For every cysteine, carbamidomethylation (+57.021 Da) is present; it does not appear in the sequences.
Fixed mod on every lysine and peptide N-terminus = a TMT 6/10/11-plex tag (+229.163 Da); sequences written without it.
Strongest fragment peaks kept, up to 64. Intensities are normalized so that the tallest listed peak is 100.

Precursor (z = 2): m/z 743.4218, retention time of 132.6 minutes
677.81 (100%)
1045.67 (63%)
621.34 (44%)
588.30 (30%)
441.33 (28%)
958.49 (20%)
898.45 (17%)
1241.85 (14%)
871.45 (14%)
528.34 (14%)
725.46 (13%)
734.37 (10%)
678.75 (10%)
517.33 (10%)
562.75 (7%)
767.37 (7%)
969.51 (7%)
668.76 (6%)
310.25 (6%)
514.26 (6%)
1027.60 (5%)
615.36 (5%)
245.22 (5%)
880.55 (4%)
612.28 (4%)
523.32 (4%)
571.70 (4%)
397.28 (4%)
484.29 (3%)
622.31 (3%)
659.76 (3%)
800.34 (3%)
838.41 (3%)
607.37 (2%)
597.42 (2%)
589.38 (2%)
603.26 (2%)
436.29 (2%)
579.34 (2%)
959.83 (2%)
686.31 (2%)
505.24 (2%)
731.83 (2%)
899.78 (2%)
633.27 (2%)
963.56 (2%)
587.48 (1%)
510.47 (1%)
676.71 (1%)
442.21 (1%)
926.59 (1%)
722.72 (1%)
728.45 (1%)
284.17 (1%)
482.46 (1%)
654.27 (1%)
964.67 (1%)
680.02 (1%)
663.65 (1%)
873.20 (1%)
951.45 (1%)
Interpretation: SSIAPDASSPVLL
Conf.: 0.99
Lower-ranked matches: none in contention
PTMs: only the fixed ones
Calculated mass: 1484.8289 Da
Precursor mass error: +0.1 ppm
Share of listed intensity explained: 49%
Protein: Coatomer subunit epsilon (CopE) (PAPYR_8051, A0ABQ8UBJ7)
Taxon: Paratrimastix pyriformis
Observed mass: 1484.829 Da
Order not shown by the fragments: S1-I3, P5-D6, P10-V11
Peak annotations: 245.22 is y2, 441.33 is y4, 442.21 is y4 iso1, 517.33 is b3, 528.34 is y5, 588.30 is b4, 589.38 is b4 iso1, 597.42 is y6-H2O, 615.36 is y6, 734.37 is prec-H2O²⁺, 800.34 is b6, 871.45 is b7, 880.55 is y9-H2O, 898.45 is y9, 958.49 is b8, 969.51 is y10, 1027.60 is b9-H2O, 1045.67 is b9, 1241.85 is b11

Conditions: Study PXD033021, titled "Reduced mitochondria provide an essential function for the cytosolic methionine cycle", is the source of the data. The sample was obtained from Paratrimastix pyriformis. Conditions of this sample: material: cells; tmt channels: differential centrifugation subcellular fractions (LOPIT). Enzymatic digestion was performed using trypsin. Measured on Orbitrap Fusion (CID). Fragment masses are of low resolution, good to about 0.5 m/z.